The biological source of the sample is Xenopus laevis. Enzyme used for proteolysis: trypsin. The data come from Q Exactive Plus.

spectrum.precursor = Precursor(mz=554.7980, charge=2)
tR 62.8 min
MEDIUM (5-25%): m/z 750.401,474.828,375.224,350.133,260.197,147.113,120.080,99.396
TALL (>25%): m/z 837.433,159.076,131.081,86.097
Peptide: SALSDFLDLK - 0.99
Modifications: none | Formula: C50H81N11O17 | Theoretical neutral mass: 1107.5812 Da | Error: +0.2 ppm | Matched intensity: 91% | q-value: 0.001 | Stretches of unproven order: S1-A2, D5-L7
Identified fragments: 86.097 L/I immonium, 131.081 a(2), 837.433 y(7), 159.076 b(2), 260.197 y(2), 750.401 y(6), 375.224 y(3), 350.133 int. SDF, 120.080 F immonium, 147.113 y(1)